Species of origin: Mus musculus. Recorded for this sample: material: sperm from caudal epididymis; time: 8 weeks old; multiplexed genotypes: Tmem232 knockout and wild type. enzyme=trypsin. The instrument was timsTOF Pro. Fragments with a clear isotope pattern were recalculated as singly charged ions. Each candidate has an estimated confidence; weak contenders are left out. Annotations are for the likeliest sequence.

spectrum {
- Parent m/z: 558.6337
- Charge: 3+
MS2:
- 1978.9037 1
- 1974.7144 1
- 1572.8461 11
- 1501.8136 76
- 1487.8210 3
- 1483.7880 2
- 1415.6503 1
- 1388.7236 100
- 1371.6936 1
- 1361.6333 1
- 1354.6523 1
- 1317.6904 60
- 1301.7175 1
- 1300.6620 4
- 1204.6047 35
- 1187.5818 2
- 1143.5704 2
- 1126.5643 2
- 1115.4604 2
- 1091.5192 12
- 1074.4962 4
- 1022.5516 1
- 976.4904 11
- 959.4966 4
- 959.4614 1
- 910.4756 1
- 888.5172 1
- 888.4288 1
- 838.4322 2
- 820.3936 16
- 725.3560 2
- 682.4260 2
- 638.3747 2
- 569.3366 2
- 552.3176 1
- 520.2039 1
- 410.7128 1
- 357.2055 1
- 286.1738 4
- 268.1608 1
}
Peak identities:
m/z 820.3936: y7
m/z 976.4904: y8 +R
m/z 1091.5192: y9 +D
m/z 1204.6047: y10 +L
m/z 1317.6904: y11 +L
m/z 1388.7236: y12 +A
m/z 1501.8136: y13 +L
m/z 1572.8461: y14 +A
m/z 286.1738: b3 +TAL
m/z 959.4614: y8-17
m/z 1074.4962: y9-17
m/z 1187.5818: y10-17
m/z 1300.6620: y11-17
m/z 1371.6936: y12-17
m/z 1483.7880: y13-18
Call: TALALLDRPNEYAAR (prob. 0.99)
Modified residues: none
Theoretical neutral mass: 1672.8897 Da
Precursor error: -6.2 ppm
Bond coverage: 8 of 14
Protein: Annexin A13 (Anxa13, Q99JG3)
Location: 80-94
Species: Mus musculus
Precursor neutral mass: 1672.879 Da
Stretches of unproven order: P9-R15